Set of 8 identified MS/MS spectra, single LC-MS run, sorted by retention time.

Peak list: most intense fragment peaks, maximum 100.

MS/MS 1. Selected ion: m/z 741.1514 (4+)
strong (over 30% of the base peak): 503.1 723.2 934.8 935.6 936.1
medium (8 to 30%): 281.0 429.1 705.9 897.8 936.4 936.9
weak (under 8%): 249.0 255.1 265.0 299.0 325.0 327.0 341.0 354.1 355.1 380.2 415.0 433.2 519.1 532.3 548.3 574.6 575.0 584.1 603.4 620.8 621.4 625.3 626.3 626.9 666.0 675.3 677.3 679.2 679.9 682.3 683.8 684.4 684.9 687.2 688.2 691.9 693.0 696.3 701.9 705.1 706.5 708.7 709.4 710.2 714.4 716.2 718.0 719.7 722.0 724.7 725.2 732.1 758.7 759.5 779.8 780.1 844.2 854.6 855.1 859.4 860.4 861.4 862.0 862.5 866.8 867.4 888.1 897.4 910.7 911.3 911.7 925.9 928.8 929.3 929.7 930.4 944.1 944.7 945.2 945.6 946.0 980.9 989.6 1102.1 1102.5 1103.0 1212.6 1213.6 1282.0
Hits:
1. [TMTpro]-QVARPQQQPQQRPQQYAPQQPR [0.90]
Monoisotopic mass: 2960.5766 Da; Mass error: -0.0 ppm; Organism: Streptomyces formicae
Peak labels: [(625.3, "y5"), (859.4, "y7"), (1212.6, "y10"), (989.6, "y16 2+"), (1102.1, "y18 2+"), (433.2, "b1"), (759.5, "b4"), (429.1, "b5 2+"), (897.8, "b20 3+"), (626.3, "y5 isotope"), (860.4, "y7 isotope"), (1213.6, "y10 isotope")]

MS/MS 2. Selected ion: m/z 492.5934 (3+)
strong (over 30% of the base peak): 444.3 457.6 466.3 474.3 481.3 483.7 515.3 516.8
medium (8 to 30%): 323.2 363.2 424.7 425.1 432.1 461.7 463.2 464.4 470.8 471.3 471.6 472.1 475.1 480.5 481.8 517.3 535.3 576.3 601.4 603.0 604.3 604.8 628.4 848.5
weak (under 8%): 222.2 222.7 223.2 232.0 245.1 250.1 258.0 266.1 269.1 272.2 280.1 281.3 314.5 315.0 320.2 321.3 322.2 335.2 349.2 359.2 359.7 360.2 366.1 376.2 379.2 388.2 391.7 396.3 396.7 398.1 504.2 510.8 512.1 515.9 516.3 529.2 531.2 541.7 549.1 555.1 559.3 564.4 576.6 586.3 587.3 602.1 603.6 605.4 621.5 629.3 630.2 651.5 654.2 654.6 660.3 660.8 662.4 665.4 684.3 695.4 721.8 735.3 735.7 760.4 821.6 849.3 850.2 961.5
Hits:
1. [TMTpro]-EGDELIAPDGR [0.90]
Monoisotopic mass: 1474.7588 Da; Mass error: -0.3 ppm; Organism: Streptomyces formicae
Peak labels: [(444.3, "y4"), (515.3, "y5"), (628.4, "y6"), (848.5, "b5"), (424.7, "b5 2+"), (961.5, "b6"), (481.3, "b6 2+"), (516.8, "b7 2+"), (463.2, "a2"), (629.3, "y6 isotope"), (849.3, "b5 isotope")]

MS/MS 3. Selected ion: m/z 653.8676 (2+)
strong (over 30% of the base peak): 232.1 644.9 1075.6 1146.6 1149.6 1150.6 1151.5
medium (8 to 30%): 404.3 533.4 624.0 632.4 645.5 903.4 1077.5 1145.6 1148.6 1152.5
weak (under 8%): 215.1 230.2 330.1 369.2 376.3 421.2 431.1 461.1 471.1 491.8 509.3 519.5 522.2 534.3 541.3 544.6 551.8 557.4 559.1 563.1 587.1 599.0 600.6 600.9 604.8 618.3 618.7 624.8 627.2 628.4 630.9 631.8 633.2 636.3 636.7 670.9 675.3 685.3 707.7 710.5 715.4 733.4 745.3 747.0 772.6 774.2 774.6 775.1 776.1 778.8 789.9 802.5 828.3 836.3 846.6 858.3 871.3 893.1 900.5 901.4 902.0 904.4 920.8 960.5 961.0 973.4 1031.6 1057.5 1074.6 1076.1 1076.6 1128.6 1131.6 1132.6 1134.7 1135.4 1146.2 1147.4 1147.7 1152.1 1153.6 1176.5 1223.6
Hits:
1. [TMTpro]-VEVTLNDGR [0.99]
Monoisotopic mass: 1305.7213 Da; Mass error: -0.5 ppm; Organism: Streptomyces formicae
Peak labels: [(232.1, "y2"), (461.1, "y4"), (675.3, "y6"), (903.4, "y8"), (404.3, "b1"), (533.4, "b2"), (632.4, "b3"), (733.4, "b4"), (846.6, "b5"), (960.5, "b6"), (1075.6, "b7"), (1132.6, "b8"), (330.1, "y3-NH3"), (715.4, "b4-H2O"), (376.3, "a1"), (644.9, "precursor-H2O 2+"), (534.3, "b2 isotope"), (904.4, "y8 isotope")]

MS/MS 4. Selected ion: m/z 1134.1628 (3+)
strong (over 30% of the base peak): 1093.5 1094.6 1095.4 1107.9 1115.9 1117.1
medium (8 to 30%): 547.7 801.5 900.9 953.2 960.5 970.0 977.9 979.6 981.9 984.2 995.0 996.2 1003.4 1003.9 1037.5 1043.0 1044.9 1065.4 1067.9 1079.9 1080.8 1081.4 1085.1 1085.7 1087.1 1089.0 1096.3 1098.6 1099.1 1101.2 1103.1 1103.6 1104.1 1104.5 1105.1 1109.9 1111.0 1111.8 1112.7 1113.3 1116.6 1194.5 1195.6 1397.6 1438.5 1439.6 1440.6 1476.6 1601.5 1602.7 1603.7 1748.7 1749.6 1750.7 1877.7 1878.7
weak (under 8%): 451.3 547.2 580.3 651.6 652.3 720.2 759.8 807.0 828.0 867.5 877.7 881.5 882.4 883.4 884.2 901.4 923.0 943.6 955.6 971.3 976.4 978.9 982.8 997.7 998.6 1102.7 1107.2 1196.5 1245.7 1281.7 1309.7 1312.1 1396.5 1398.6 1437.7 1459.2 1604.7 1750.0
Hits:
1. [TMTpro]-C[Carbamidomethyl]EDDEQLDEYFQQDSTPDDDAEK[TMTpro] [0.99]
Monoisotopic mass: 3399.4706 Da; Mass error: -1.2 ppm; Organism: Streptomyces formicae
Peak labels: [(451.3, "y1"), (580.3, "y2"), (881.5, "y5"), (996.2, "y6"), (1093.5, "y7"), (547.2, "y7 2+"), (1281.7, "y9"), (1396.5, "y10"), (900.9, "y13 2+"), (981.9, "y14 2+"), (953.2, "b5"), (1081.4, "b6"), (1438.5, "b9"), (1601.5, "b10"), (1748.7, "b11"), (1037.5, "y15-H2O 2+"), (1104.1, "y16 2+ or b15 2+"), (1194.5, "y8 or b7"), (882.4, "y5 isotope"), (1094.6, "y7 isotope"), (1749.6, "b11 isotope")]

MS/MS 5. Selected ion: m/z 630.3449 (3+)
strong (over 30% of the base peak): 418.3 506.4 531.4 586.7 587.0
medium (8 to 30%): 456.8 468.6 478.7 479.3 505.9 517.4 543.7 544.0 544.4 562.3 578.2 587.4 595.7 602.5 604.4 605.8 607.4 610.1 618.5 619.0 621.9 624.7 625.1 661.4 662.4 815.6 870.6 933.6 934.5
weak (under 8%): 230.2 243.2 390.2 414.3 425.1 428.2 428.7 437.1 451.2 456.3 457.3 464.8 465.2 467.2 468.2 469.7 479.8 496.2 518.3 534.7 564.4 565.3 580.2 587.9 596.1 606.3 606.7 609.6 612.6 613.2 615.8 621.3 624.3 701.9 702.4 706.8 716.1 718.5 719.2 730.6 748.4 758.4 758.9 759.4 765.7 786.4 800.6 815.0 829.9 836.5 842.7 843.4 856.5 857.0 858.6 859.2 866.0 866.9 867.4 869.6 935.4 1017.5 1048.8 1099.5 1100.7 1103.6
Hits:
1. [TMTpro]-LGADGHTPASLFVSGR [0.99]
Monoisotopic mass: 1888.0128 Da; Mass error: +0.1 ppm; Organism: Streptomyces formicae
Peak labels: [(836.5, "y8"), (933.6, "y9"), (586.7, "y11 2+"), (661.4, "b4"), (718.5, "b5"), (478.7, "b7 2+"), (418.3, "y4 or b1"), (624.7, "precursor-H2O 3+")]

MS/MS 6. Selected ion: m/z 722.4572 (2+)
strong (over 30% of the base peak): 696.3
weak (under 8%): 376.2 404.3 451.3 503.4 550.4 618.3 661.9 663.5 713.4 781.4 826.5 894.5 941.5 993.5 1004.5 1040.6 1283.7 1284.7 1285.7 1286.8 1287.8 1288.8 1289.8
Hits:
1. [TMTpro]-VVDYLVK[TMTpro] [0.99]
Monoisotopic mass: 1442.8994 Da; Mass error: +0.3 ppm; Organism: Streptomyces formicae
Peak labels: [(451.3, "y1"), (550.4, "y2"), (663.5, "y3"), (826.5, "y4"), (941.5, "y5"), (1040.6, "y6"), (404.3, "b1"), (503.4, "b2"), (618.3, "b3"), (781.4, "b4"), (894.5, "b5"), (993.5, "b6"), (376.2, "a1")]

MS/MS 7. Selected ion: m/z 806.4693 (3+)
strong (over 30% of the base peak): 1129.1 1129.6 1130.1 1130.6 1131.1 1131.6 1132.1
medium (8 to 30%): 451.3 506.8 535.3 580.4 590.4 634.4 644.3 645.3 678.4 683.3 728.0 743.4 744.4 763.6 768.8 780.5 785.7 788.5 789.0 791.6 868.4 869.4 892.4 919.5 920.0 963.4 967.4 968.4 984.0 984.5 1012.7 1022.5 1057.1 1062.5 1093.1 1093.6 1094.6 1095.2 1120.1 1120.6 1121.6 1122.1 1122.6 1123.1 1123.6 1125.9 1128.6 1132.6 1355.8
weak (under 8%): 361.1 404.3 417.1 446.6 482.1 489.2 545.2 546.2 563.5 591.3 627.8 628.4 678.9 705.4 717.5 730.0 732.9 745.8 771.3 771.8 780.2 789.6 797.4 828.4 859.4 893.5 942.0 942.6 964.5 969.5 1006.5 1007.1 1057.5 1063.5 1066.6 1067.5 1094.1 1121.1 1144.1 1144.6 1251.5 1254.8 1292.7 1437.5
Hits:
1. [TMTpro]-TEVEEAVTELK[TMTpro]EK[TMTpro] [0.90]
Monoisotopic mass: 2416.3883 Da; Mass error: -0.9 ppm; Organism: Streptomyces formicae
Peak labels: [(451.3, "y1"), (580.4, "y2"), (1012.7, "y3"), (506.8, "y3 2+"), (1125.9, "y4"), (1254.8, "y5"), (1355.8, "y6"), (678.4, "y6 2+"), (728.0, "y7 2+"), (942.0, "y11 2+"), (1006.5, "y12 2+"), (535.3, "b2"), (634.4, "b3"), (963.4, "b6"), (1062.5, "b7"), (1292.7, "b9"), (920.0, "b11 2+"), (984.0, "b12 2+"), (763.6, "y8 2+ or b4"), (892.4, "b5 or y10 2+"), (964.5, "b6 isotope"), (1063.5, "b7 isotope")]

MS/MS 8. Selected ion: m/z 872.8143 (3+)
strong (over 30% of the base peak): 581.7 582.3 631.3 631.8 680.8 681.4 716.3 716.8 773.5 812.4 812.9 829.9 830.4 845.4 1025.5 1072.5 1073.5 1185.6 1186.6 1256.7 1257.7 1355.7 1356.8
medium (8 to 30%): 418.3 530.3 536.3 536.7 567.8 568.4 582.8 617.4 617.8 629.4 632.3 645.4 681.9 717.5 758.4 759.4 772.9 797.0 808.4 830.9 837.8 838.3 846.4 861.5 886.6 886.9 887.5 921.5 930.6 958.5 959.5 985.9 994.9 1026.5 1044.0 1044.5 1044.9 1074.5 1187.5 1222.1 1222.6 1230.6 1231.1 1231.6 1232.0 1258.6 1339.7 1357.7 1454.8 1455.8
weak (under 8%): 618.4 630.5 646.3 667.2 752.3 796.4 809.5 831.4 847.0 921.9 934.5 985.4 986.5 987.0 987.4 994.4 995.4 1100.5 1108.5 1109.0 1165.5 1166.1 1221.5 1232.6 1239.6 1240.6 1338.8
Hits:
1. [TMTpro]-LAGVYGC[Carbamidomethyl]HVVALNISEVQNLR [0.99]
Monoisotopic mass: 2615.4178 Da; Mass error: +1.2 ppm; Organism: Streptomyces formicae
Peak labels: [(530.3, "y4"), (629.4, "y5"), (758.4, "y6"), (845.4, "y7"), (958.5, "y8"), (1072.5, "y9"), (536.7, "y9 2+"), (1185.6, "y10"), (1256.7, "y11"), (1355.7, "y12"), (1454.8, "y13"), (796.4, "y14 2+"), (986.5, "y17 2+"), (418.3, "b1"), (645.4, "b4"), (808.4, "b5"), (1025.5, "b7"), (581.7, "b8 2+"), (631.3, "b9 2+"), (680.8, "b10 2+"), (716.8, "b11 2+"), (772.9, "b12 2+"), (830.4, "b13 2+"), (886.9, "b14 2+"), (994.4, "b16 2+"), (1044.0, "b17 2+"), (1108.5, "b18 2+"), (1165.5, "b19 2+"), (1221.5, "b20 2+"), (1338.8, "y12-NH3"), (617.4, "a4"), (630.5, "y5 isotope"), (646.3, "b4 isotope"), (809.5, "b5 isotope"), (846.4, "y7 isotope"), (959.5, "y8 isotope"), (1026.5, "b7 isotope"), (1073.5, "y9 isotope"), (1186.6, "y10 isotope"), (1257.7, "y11 isotope")]

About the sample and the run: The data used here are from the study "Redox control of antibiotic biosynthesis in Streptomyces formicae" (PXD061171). The specimen is from Streptomyces formicae. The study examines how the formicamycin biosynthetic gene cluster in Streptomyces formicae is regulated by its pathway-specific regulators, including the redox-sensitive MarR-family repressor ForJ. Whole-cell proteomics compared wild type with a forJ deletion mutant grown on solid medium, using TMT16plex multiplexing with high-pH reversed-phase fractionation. Sample details: material: whole-cell biomass; medium: SFM agar; time: 5 days growth. The protein sample was treated with trypsin for digestion. The fragmentation method was CID, and the measurements were made on Orbitrap Eclipse. The fragment scans are low resolution (about ±0.5 m/z).